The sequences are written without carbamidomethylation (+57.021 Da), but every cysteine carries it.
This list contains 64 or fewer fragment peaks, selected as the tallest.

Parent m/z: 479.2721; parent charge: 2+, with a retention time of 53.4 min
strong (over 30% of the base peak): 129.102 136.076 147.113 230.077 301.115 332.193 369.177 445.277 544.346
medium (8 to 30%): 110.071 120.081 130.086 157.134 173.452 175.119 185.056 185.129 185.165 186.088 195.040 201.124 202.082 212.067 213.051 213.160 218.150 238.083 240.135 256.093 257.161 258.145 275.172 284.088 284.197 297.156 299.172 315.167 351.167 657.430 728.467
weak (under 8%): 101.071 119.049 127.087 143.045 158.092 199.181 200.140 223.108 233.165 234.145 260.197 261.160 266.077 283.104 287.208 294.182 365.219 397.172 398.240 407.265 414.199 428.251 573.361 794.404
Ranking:
#1 DNALVIGQK (prob. 99%)
Mods: none
Elemental formula: C41H72N12O14
Theoretical neutral mass: 956.5291 Da
Mass error: +0.6 ppm
Cleavages seen: 7 of 8
Source protein: R3H domain protein (HMPREF0397_1504, D5RE69)
Position in protein: 143-151
Species: Fusobacterium nucleatum
Neutral mass: 956.530 Da
Fragment annotation:
ion	m/z
y1	147.113
y2	275.172
y3	332.193
y4	445.277
y5	544.346
y6	657.430
y7	728.467
b2	230.077
b3	301.115
b4	414.199
y1-H2O	129.102
y1-NH3	130.086
y2-H2O	257.161
y2-NH3	258.145
y3-NH3	315.167
y4-NH3	428.251
b2-H2O	212.067
b2-NH3	213.051
b3-H2O	283.104
b3-NH3	284.088
b4-NH3	397.172
b8-NH3	794.404
a2	202.082
internal-AL-CO	157.134
internal-NA-CO	158.092
internal-AL	185.129
internal-LV-CO	185.165
internal-NA	186.088
internal-LV	213.160
internal-ALV	284.197
internal-NAL	299.172
internal-NALV	398.240
imm. Q	101.071

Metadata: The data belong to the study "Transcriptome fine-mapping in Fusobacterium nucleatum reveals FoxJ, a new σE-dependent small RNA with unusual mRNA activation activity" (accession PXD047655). The sample derives from Fusobacterium nucleatum subsp. nucleatum ATCC 23726. The sample: strain: ATCC 23726; material: cells; genome: NZ_CP028109.1. Digestion of the proteins employed trypsin. Note that the data were acquired on Orbitrap Fusion with HCD fragmentation.